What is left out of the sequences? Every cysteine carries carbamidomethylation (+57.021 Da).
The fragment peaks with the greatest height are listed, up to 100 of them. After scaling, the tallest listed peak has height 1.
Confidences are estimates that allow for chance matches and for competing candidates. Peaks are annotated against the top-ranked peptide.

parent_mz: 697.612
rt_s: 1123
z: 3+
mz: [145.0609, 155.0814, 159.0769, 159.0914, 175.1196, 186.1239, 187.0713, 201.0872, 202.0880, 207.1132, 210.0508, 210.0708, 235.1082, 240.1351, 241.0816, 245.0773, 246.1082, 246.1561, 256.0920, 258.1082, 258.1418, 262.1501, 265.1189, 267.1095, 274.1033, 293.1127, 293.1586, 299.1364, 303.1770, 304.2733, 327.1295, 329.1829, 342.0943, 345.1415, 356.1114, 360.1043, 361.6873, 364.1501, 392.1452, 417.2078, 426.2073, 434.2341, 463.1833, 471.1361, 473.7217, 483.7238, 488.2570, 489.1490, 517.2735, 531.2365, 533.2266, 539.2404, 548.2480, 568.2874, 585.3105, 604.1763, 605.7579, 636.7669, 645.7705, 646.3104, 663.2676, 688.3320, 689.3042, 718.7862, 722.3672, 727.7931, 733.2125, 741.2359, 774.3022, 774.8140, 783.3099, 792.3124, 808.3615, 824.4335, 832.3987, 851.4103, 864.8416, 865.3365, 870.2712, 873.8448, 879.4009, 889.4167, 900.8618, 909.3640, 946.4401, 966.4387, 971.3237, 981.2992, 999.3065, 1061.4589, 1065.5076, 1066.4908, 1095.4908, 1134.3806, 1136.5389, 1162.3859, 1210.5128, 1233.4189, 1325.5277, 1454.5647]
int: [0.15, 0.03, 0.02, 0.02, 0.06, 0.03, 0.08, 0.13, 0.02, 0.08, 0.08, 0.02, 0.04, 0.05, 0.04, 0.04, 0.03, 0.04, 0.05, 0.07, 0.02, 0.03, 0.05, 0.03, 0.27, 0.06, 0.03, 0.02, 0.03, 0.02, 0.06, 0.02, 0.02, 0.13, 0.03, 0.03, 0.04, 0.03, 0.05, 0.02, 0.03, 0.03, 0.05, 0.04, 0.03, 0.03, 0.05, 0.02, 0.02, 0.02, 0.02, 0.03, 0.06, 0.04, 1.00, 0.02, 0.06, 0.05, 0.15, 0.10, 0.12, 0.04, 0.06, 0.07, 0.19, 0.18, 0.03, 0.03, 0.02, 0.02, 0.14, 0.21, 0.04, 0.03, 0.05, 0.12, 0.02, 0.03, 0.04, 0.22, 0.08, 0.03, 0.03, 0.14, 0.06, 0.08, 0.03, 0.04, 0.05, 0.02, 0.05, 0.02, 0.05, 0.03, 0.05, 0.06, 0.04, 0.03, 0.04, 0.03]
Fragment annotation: {"145.0609": "b2", "155.0814": "PG internal", "159.0769": "GE-CO internal", "175.1196": "y1", "187.0713": "GE internal", "201.0872": "EA internal", "202.0880": "EA internal 13C", "207.1132": "AY-CO internal", "235.1082": "AY internal", "245.0773": "ED internal", "246.1082": "a3", "256.0920": "b3-H2O", "258.1082": "GEA internal", "265.1189": "YE-CO internal", "267.1095": "EH internal", "274.1033": "b3", "293.1127": "YE internal", "293.1586": "y5++", "303.1770": "y2", "327.1295": "b4-H2O", "342.0943": "EDD-H2O internal", "345.1415": "b4", "360.1043": "EDD internal", "361.6873": "y6++", "364.1501": "EAY internal", "417.2078": "y7-H2O++", "426.2073": "y7++", "483.7238": "y8++", "488.2570": "y4", "489.1490": "EEDD internal", "539.2404": "y9-H2O++", "548.2480": "y9++", "568.2874": "y5-NH3", "585.3105": "y5", "605.7579": "y10++", "663.2676": "y11++", "718.7862": "y12-H2O++", "722.3672": "y6", "727.7931": "y12++", "783.3099": "y13-H2O++", "792.3124": "y13++", "851.4103": "y7", "864.8416": "y14-H2O++", "865.3365": "y14-NH3++", "873.8448": "y14++", "909.3640": "y15++", "966.4387": "y8", "1095.4908": "y9", "1210.5128": "y10", "1325.5277": "y11", "1454.5647": "y12"}
Sequences that fit:
- SGEAYEEDDEDEHPGQQR, probability 99%
Molecular formula: C83H119N25O39
Intensity explained: 70%
Bonds covered: 15 of 17
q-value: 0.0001
Protein: Putative DnaJ family chaperone (TGGT1_311240, S7UT35)
Protein positions: 403-420
Species: Toxoplasma gondii
Precursor neutral mass: 2089.814 Da

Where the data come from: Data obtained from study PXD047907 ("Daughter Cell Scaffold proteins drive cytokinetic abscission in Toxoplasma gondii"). The material is from Toxoplasma gondii GT1. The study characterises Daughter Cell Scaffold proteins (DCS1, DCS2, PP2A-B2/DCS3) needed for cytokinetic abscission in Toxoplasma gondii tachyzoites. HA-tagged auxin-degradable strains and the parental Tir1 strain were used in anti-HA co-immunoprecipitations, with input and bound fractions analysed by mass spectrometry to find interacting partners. Conditions of this sample: material: tachyzoites. enzyme=trypsin. Mass spectrometer: Q Exactive.